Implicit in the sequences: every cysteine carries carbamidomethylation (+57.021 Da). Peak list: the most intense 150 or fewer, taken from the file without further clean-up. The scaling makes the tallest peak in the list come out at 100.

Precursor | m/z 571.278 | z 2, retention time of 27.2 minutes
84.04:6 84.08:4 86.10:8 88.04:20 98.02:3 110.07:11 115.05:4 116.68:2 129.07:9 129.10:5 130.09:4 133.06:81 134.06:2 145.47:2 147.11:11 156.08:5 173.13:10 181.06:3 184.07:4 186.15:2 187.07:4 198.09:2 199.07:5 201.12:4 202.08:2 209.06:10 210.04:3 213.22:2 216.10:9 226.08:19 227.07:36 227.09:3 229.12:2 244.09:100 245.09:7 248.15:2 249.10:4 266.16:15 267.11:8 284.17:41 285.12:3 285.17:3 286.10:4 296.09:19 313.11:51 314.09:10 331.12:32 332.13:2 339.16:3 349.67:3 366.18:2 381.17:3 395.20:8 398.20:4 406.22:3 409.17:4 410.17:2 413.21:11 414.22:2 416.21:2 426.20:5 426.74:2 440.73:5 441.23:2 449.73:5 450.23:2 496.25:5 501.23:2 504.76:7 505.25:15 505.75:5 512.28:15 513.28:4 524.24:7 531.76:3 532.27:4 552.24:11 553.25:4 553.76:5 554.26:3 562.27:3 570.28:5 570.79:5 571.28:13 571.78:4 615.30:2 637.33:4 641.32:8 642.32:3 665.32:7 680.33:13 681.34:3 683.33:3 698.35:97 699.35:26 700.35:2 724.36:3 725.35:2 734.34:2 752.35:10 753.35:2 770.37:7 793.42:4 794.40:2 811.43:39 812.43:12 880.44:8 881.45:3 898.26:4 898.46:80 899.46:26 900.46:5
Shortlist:
1. DQSLGEVEHK (prob. 99%)
Mods: none; Molecular formula: C47H76N14O19; Share of listed intensity explained: 73%; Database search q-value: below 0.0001; From protein: Transcriptional regulator for sigma-G-dependent genes (BATR1942_18890, A0ABM5M3G8); Residues the ladder does not order: D1-Q2
Ions assigned:
* 147.11 = y1 +K
* 284.17 = y2 +H
* 413.21 = y3 +E
* 512.28 = y4 +V
* 641.32 = y5 +E
* 698.35 = y6 +G
* 349.67 = y6^2
* 811.43 = y7 +L
* 406.22 = y7^2
* 898.46 = y8 +S
* 449.73 = y8^2
* 244.09 = b2 +DQ
* 331.12 = b3 +S
* 501.23 = b5 +LG
* 129.10 = y1-H2O
* 130.09 = y1-NH3
* 266.16 = y2-H2O
* 395.20 = y3-H2O
* 680.33 = y6-H2O
* 793.42 = y7-H2O
* 794.40 = y7-NH3
* 440.73 = y8-H2O^2
* 504.76 = y9-H2O^2
* 505.25 = y9-NH3^2
* 226.08 = b2-H2O
* 227.07 = b2-NH3
* 313.11 = b3-H2O
* 426.20 = b4-H2O
* 88.04 = a1
* 216.10 = a2
* 562.27 = p-H2O^2
* 571.28 = p^2
* 173.13 = internal SL-CO
* 187.07 = internal GE
* 201.12 = internal SL
* 229.12 = internal EV
* 249.10 = internal EH-H2O
* 267.11 = internal EH
* 366.18 = internal VEH
* 84.04 = immonium E-H2O
* 84.08 = immonium K-NH3
* 86.10 = immonium L/I
* 110.07 = immonium H
* 245.09 = b2 isotope
* 285.17 = y2 isotope
* 332.13 = b3 isotope
* 414.22 = y3 isotope
* 441.23 = y8-H2O^2 isotope
* 450.23 = y8^2 isotope
* 505.75 = y9-NH3^2 isotope
* 513.28 = y4 isotope
* 571.78 = p^2 isotope
* 642.32 = y5 isotope
* 681.34 = y6-H2O isotope
* 699.35 = y6 isotope
* 700.35 = y6 2nd isotope
* 812.43 = y7 isotope
* 899.46 = y8 isotope

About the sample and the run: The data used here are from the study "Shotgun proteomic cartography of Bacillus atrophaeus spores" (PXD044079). This sample is of Bacillus atrophaeus ATCC 9372 origin. Conditions of this sample: strain: ATCC 9372; material: spores; extract: SDS-PAGE single band, trypsin digest. The proteins were cleaved with trypsin. Acquisition was done on Q Exactive HF.